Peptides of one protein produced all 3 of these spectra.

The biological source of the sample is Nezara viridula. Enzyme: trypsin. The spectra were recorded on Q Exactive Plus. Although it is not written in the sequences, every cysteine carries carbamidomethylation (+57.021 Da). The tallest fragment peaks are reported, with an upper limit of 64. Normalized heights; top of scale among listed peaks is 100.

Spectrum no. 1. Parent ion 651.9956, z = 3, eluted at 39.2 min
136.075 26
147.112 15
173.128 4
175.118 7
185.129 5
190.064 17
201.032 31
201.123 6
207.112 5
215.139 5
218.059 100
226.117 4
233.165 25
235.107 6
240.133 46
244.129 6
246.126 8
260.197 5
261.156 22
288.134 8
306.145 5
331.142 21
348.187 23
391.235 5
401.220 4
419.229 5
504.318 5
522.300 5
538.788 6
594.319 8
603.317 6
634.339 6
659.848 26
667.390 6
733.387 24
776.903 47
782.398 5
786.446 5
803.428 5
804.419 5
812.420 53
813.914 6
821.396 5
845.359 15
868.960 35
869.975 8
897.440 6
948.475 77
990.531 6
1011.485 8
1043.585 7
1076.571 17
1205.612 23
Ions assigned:
  147.112 y(1)
  185.129 int IA
  190.064 a(2)
  207.112 int SF-CO
  218.059 b(2)
  226.117 int PQ
  235.107 int SF
  244.129 y(2)-NH3
  261.156 y(2)
  288.134 int ASF-H2O
  306.145 int ASF
  331.142 b(3)
  348.187 y(3)
  419.229 int IASF
  538.788 y(9)++
  594.319 y(5)
  659.848 y(11)++
  733.387 y(12)++
  776.903 y(13)++
  812.420 y(14)++
  868.960 y(15)++
  948.475 y(8)
  1076.571 y(9)
  1205.612 y(10)
Match: GCIASFIEKPQEFVSNK, probability 0.99

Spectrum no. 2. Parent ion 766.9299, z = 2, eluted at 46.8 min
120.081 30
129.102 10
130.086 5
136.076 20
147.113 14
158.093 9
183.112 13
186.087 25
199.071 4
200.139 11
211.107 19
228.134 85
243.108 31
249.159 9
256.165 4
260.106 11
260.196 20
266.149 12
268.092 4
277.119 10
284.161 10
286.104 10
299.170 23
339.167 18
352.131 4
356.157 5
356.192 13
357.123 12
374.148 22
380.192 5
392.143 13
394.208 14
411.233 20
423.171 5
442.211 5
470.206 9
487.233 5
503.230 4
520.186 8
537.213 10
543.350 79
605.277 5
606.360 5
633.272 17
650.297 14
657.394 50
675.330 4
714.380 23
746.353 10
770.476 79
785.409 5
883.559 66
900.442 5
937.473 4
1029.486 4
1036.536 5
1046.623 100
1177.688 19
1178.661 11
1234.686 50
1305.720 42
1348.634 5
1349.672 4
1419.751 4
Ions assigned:
  129.102 y(1)-H2O
  130.086 y(1)-NH3
  136.076 immonium Y
  147.113 y(1)
  158.093 int NA-CO
  186.087 int NA
  200.139 a(2)
  211.107 b(2)-NH3
  228.134 b(2)
  243.108 int NAG
  260.106 int AGM
  260.196 y(2)
  266.149 int PSV-H2O
  284.161 int PSV
  299.170 b(3)
  339.167 b(4)-NH3
  352.131 int GMY
  356.192 b(4)
  374.148 int NAGM
  423.171 int AGMY
  470.206 b(5)-NH3
  487.233 b(5)
  543.350 y(5)
  633.272 b(6)-NH3
  650.297 b(6)
  657.394 y(6)
  746.353 b(7)-NH3
  770.476 y(7)
  883.559 y(8)
  1046.623 y(9)
  1234.686 y(11)
  1305.720 y(12)
Match: INAGMYILNPSVLK, probability 0.99

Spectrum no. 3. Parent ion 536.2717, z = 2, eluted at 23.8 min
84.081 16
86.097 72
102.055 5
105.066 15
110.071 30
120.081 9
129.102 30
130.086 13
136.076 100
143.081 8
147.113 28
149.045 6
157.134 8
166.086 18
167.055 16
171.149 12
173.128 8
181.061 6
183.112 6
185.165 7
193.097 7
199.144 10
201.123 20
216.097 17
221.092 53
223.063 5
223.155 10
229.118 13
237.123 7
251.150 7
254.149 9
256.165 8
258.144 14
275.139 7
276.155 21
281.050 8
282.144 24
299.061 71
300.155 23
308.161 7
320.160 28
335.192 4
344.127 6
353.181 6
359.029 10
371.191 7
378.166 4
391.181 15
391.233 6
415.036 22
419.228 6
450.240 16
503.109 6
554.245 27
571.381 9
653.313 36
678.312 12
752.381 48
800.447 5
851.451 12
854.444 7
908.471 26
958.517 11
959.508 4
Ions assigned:
  84.081 immonium K-NH3
  102.055 immonium E
  129.102 y(1)-H2O
  130.086 y(1)-NH3
  136.076 immonium Y
  147.113 y(1)
  193.097 a(2)
  221.092 b(2)
  256.165 int GVV
  258.144 y(2)-H2O
  276.155 y(2)
  320.160 b(3)
  378.166 int VYD
  391.181 y(3)
  391.233 a(4)
  419.228 b(4)
  554.245 y(4)
  653.313 y(5)
  752.381 y(6)
  851.451 y(7)
  908.471 y(8)
Match: YGVVVYDEK, probability 0.99

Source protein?
mannose-1-phosphate guanylyltransferase (NEZAVI_LOCUS1851, A0A9P0GWR7).

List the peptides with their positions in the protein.
YGVVVYDEK (154-162), GCIASFIEKPQEFVSNK (163-179), INAGMYILNPSVLK (180-193).

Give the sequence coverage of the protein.
Coverage = 40/369 residues = 11%.